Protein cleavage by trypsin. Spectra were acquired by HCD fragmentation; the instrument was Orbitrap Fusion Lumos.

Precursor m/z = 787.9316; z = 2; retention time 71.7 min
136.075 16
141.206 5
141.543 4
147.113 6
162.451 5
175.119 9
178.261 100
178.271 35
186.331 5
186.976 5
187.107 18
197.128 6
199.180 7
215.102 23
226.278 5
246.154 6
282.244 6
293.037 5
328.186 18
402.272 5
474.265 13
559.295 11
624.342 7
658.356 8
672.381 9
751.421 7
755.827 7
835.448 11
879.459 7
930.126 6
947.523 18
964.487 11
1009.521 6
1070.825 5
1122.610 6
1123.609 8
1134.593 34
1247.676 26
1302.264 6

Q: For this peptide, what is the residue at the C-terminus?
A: Lysine, symbol K.

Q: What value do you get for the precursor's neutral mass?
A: Take the m/z, subtract 1.00728, multiply what remains by 2, and you get 1573.849 Da.

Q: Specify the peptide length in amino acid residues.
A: The peptide has 13 residues.

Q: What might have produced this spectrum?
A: DVILGLEYLHFQK (prob. 0.99)

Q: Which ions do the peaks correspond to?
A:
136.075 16 Imm-Y
141.206 5 unassigned
141.543 4 unassigned
147.113 6 y1
162.451 5 unassigned
175.119 9 unassigned
178.261 100 unassigned
178.271 35 unassigned
186.331 5 unassigned
186.976 5 unassigned
187.107 18 a2
197.128 6 unassigned
199.180 7 unassigned
215.102 23 b2
226.278 5 unassigned
246.154 6 unassigned
282.244 6 unassigned
293.037 5 unassigned
328.186 18 b3
402.272 5 unassigned
474.265 13 unassigned
559.295 11 y4
624.342 7 y10++
658.356 8 unassigned
672.381 9 y5
751.421 7 unassigned
755.827 7 unassigned
835.448 11 y6
879.459 7 unassigned
930.126 6 unassigned
947.523 18 unassigned
964.487 11 y7
1009.521 6 unassigned
1070.825 5 unassigned
1122.610 6 unassigned
1123.609 8 unassigned
1134.593 34 y9
1247.676 26 y10
1302.264 6 unassigned